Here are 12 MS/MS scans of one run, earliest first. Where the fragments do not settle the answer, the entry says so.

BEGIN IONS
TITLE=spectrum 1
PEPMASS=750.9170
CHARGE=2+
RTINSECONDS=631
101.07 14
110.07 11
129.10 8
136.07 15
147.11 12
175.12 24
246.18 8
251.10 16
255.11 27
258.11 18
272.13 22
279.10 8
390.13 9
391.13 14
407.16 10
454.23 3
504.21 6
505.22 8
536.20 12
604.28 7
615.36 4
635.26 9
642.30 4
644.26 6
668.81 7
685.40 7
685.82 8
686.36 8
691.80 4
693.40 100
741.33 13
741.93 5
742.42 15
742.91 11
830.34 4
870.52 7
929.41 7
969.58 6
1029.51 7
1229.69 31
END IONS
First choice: DRPYVVNGQVVVR [0.99]
Modified residues: none; Elemental formula: C66H109N21O19; Explained intensity: 50%; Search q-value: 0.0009; Organism: Dictyostelium discoideum; Measured neutral mass: 1499.819 Da
Identified fragments: 101.07 is Q immonium, 136.07 is Y immonium, 175.12 is y1, 255.11 is b2-NH3, 272.13 is b2, 615.36 is y11 2+, 693.40 is y12 2+, 870.52 is y8, 969.58 is y9, 1029.51 is b9, 1229.69 is y11

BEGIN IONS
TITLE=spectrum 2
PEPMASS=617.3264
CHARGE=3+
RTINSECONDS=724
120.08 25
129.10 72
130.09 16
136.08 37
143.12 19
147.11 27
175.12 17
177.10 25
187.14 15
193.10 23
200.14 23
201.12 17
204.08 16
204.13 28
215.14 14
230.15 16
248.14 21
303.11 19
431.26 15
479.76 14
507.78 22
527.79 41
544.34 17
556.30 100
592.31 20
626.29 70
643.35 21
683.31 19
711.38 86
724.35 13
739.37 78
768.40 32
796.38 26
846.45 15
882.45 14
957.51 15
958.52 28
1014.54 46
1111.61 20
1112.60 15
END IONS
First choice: EREPNIPPAE[+57.0215]SLEIAK [0.20] / EREPNIPPAESLE[+57.0215]IAK [0.15]
Too few site-determining ions to place the modification firmly.
Measured neutral mass: 1848.957 Da
Identified fragments for the first candidate: 129.10 is y1-H2O, 130.09 is y1-NH3, 147.11 is y1, 200.14 is y2-H2O, 201.12 is y2-NH3, 507.78 is y9 2+, 556.30 is y10 2+, 626.29 is b5, 711.38 is a6, 739.37 is b6, 846.45 is y7, 1014.54 is y9

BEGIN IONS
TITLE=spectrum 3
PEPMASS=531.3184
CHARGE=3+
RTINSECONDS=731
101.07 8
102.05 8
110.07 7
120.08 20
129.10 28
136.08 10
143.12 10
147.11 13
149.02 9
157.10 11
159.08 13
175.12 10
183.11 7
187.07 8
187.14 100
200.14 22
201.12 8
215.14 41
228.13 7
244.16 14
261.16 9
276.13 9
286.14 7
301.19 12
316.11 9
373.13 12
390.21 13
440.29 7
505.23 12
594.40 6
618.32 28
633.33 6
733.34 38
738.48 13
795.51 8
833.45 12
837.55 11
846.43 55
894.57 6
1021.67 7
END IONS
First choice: VGEE[+57.0215]VAIVGIKPVPK [0.55] / VGE[+57.0215]EVAIVGIKPVPK [0.05] / VGEEVAIVGIK[+57.0215]PVPK [0.05]
Too few site-determining ions to place the modification firmly.
Measured neutral mass: 1590.933 Da
Identified fragments for the first candidate: 102.05 is E immonium, 129.10 is a2, 147.11 is y1, 157.10 is b2, 244.16 is y2, 286.14 is b3, 440.29 is y4, 738.48 is y7, 837.55 is y8, 1021.67 is y10

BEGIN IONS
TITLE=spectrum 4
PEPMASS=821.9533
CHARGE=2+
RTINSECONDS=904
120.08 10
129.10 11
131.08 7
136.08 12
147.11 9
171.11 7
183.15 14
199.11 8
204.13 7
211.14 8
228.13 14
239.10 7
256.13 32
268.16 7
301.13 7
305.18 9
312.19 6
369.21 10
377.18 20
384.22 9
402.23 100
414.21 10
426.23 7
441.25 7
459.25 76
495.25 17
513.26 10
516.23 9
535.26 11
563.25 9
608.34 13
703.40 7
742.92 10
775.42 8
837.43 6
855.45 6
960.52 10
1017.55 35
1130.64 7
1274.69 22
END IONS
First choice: [+57.0215]-TPIGSIGGSLSTIPGTK [0.80]
Measured neutral mass: 1641.892 Da
Identified fragments: 129.10 is y1-H2O, 131.08 is a1, 147.11 is y1, 171.11 is internal-IG, 183.15 is internal-PI-CO, 211.14 is internal-PI, 228.13 is a2, 256.13 is b2, 268.16 is internal-PIG, 305.18 is y3, 312.19 is internal-TIP, 369.21 is b3, 384.22 is y4-H2O, 402.23 is y4, 426.23 is b4, 495.25 is b5-H2O, 513.26 is b5, 608.34 is b6-H2O, 703.40 is y7, 742.92 is y16 2+, 960.52 is y10, 1017.55 is y11, 1130.64 is y12, 1274.69 is y14

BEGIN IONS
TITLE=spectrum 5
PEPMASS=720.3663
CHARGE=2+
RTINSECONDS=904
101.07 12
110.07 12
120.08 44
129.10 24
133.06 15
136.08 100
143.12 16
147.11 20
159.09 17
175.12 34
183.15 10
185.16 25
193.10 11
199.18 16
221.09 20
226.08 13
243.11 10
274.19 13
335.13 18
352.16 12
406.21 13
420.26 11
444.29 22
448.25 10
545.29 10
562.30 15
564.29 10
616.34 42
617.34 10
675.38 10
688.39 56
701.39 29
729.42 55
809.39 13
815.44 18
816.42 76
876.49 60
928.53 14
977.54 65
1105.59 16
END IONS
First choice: YGNQTFID[+57.0215]GLVR [0.75]
Measured neutral mass: 1438.718 Da
Identified fragments: 101.07 is Q immonium, 120.08 is F immonium, 136.08 is Y immonium, 175.12 is y1, 193.10 is a2, 221.09 is b2, 243.11 is internal-NQ, 274.19 is y2, 335.13 is b3, 444.29 is y4, 616.34 is y5, 729.42 is y6, 876.49 is y7, 977.54 is y8, 1105.59 is y9

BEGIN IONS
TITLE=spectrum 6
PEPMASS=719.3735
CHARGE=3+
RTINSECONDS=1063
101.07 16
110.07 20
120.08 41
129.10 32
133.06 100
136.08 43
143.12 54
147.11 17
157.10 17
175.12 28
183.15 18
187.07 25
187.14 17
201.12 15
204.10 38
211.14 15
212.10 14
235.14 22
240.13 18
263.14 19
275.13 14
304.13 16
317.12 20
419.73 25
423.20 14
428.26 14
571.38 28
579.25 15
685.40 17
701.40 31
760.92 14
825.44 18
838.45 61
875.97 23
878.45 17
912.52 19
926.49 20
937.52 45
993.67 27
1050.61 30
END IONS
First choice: VGM[+15.9949]TTEELDIIVHNAVIER selected as M+1 [0.99]
Modified residues: oxidation on M3; Elemental formula: C92H155N25O32S; Explained intensity: 36%; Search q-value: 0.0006; Organism: Dictyostelium discoideum; Measured neutral mass: 2155.099 Da (M+1 peak)
Identified fragments: 110.07 is H immonium, 129.10 is a2, 157.10 is b2, 175.12 is y1, 240.13 is b3-CH4SO, 304.13 is b3, 419.73 is y7 2+, 701.40 is y6, 760.92 is y13 2+, 825.44 is y14 2+, 838.45 is y7, 875.97 is y15 2+, 937.52 is y8, 1050.61 is y9

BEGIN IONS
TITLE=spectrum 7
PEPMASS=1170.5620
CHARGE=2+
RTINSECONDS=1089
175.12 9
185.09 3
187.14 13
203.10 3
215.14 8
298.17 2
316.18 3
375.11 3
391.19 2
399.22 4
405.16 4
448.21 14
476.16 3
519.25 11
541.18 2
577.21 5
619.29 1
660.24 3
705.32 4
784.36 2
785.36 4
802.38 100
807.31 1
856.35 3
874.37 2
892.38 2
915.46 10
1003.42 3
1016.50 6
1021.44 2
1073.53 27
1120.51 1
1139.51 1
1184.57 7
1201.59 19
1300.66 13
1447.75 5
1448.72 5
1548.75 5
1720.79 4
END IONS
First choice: TITTSDGDTFVQGTIPWAGTDR selected as M+1 [0.99]
Modified residues: none; Elemental formula: C101H155N27O37; Explained intensity: 88%; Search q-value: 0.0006; Organism: Dictyostelium discoideum; Measured neutral mass: 2339.109 Da (M+1 peak)
Identified fragments: 175.12 is y1, 185.09 is internal-TT-H2O, 187.14 is a2, 203.10 is internal-TT, 215.14 is b2, 298.17 is b3-H2O, 316.18 is b3, 375.11 is internal-SDGD, 391.19 is y3, 399.22 is b4-H2O, 405.16 is internal-TTSD, 448.21 is y4, 519.25 is y5, 619.29 is b6, 705.32 is y6, 784.36 is y7-H2O, 785.36 is y7-NH3, 802.38 is y7, 874.37 is b9-H2O, 892.38 is b9, 915.46 is y8, 1016.50 is y9, 1021.44 is b10-H2O, 1073.53 is y10, 1120.51 is b11-H2O, 1184.57 is y11-NH3, 1201.59 is y11, 1300.66 is y12

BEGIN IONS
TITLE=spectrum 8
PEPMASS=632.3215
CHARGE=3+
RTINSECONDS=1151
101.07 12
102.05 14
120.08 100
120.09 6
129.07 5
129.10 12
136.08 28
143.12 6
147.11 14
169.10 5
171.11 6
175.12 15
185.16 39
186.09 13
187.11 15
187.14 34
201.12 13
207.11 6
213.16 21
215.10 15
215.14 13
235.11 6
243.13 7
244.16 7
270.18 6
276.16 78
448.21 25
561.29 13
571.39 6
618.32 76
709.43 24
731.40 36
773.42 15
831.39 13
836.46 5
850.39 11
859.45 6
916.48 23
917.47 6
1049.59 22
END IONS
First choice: VLGFGENNFGQLGLGDTR selected as M+1 [0.99]
Modified residues: none; Elemental formula: C83H128N24O27; Explained intensity: 65%; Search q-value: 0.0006; Organism: Dictyostelium discoideum; Measured neutral mass: 1893.943 Da (M+1 peak)
Identified fragments: 101.07 is Q immonium, 102.05 is E immonium, 120.08 is F immonium, 143.12 is internal-LG-CO, 171.11 is internal-LG, 175.12 is y1, 185.16 is a2, 186.09 is internal-GQ, 213.16 is b2, 270.18 is b3, 276.16 is y2, 448.21 is y4, 561.29 is y5, 618.32 is y6, 731.40 is y7, 831.39 is b8, 859.45 is y8, 916.48 is y9

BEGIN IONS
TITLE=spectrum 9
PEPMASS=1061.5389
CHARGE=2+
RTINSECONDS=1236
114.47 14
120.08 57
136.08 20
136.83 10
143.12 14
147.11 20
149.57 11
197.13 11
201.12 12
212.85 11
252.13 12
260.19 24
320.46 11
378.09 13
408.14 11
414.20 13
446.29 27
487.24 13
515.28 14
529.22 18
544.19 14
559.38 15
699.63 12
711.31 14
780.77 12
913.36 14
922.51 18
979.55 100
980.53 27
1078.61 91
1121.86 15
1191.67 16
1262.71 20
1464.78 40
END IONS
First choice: IGENDQSDAIVGSEFISVLK selected as M+1 [0.99]
Modified residues: none; Elemental formula: C92H149N23O34; Explained intensity: 65%; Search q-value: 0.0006; Organism: Dictyostelium discoideum; Measured neutral mass: 2121.063 Da (M+1 peak)
Identified fragments: 120.08 is F immonium, 143.12 is a2, 147.11 is y1, 201.12 is internal-IS, 260.19 is y2, 414.20 is b4, 446.29 is y4, 529.22 is b5, 559.38 is y5, 913.36 is b9-NH3, 922.51 is y8, 979.55 is y9, 1078.61 is y10, 1262.71 is y12, 1464.78 is y14

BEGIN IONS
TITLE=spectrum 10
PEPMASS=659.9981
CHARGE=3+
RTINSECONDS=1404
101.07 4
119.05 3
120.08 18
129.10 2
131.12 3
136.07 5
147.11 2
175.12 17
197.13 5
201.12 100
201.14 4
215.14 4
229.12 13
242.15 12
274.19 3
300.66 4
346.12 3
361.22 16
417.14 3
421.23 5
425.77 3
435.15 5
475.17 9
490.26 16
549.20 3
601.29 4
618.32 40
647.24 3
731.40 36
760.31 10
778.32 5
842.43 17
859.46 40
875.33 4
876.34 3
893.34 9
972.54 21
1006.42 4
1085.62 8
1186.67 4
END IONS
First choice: DIN[+0.9840]GFDETLLQLQESVR [0.90]
Modified residues: deamidation on N3; Elemental formula: C85H136N22O32; Explained intensity: 87%; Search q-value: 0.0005; Organism: Dictyostelium discoideum; Measured neutral mass: 1976.972 Da
Identified fragments: 101.07 is Q immonium, 120.08 is F immonium, 175.12 is y1, 197.13 is internal-TL-H2O, 201.12 is a2, 215.14 is internal-TL, 229.12 is b2, 242.15 is internal-LQ, 274.19 is y2, 300.66 is y5-H2O 2+, 346.12 is internal-DET, 361.22 is y3, 421.23 is y7-H2O 2+, 435.15 is internal-N[+0.9840]GFD, 490.26 is y4, 601.29 is y5-NH3, 618.32 is y5, 731.40 is y6, 842.43 is y7-NH3, 859.46 is y7, 875.33 is b8-H2O, 893.34 is b8, 972.54 is y8, 1085.62 is y9, 1186.67 is y10

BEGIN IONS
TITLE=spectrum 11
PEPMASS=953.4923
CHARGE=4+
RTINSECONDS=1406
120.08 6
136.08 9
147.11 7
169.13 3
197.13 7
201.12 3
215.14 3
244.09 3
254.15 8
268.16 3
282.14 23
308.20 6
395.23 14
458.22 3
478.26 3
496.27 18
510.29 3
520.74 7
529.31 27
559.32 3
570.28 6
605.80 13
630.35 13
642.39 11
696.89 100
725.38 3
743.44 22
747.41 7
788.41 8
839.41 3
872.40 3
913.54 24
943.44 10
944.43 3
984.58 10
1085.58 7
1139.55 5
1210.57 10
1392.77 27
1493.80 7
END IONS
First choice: DQEIKEEAPVAIEDLSNPVVVDSYNAAGIIANNAIK selected as M+1 [0.90]
Modified residues: none; Elemental formula: C166H269N43O59; Explained intensity: 32%; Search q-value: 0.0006; Organism: Dictyostelium discoideum; Measured neutral mass: 3809.940 Da (M+1 peak)
Identified fragments: 136.08 is Y immonium, 147.11 is y1, 244.09 is b2, 268.16 is internal-APV, 458.22 is internal-KEEA, 510.29 is internal-PVAIE, 520.74 is b9 2+, 559.32 is y5, 570.28 is b10 2+, 605.80 is b11 2+, 630.35 is y6, 743.44 is y7, 872.40 is b7, 913.54 is y9, 943.44 is b8, 984.58 is y10, 1139.55 is b10

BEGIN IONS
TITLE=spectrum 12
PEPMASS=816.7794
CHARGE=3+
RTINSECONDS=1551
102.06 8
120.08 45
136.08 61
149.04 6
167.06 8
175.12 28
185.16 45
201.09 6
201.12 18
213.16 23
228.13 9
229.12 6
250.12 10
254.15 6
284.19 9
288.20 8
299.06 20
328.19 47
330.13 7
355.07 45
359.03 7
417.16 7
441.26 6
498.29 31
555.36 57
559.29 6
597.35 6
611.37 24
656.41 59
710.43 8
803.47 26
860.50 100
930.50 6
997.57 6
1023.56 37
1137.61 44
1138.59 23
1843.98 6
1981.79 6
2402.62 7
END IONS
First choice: LVDIGIVSAEEALNYGFTGPLLR selected as M+1 [0.99]
Modified residues: none; Elemental formula: C112H179N27O34; Explained intensity: 82%; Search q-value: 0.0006; Organism: Dictyostelium discoideum; Measured neutral mass: 2447.316 Da (M+1 peak)
Identified fragments: 102.06 is E immonium, 120.08 is F immonium, 136.08 is Y immonium, 175.12 is y1, 185.16 is a2, 201.09 is internal-AE, 201.12 is internal-DI-CO, 213.16 is b2, 228.13 is internal-LN, 229.12 is internal-DI, 284.19 is internal-IGI, 288.20 is y2, 328.19 is b3, 330.13 is internal-AEE, 417.16 is internal-SAEE, 441.26 is b4, 498.29 is b5, 555.36 is y5, 611.37 is b6, 656.41 is y6, 710.43 is b7, 803.47 is y7, 860.50 is y8, 997.57 is b10, 1023.56 is y9, 1137.61 is y10

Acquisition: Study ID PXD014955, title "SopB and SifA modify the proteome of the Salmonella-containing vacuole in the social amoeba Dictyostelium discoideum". Species in the dataset: Dictyostelium discoideum and Salmonella enterica subsp. enterica serovar Typhimurium str. 14028S. Sample conditions: fraction: gel slice 6. Peptides were generated by digestion with trypsin. Acquisition details: instrument Q Exactive, fragmentation HCD.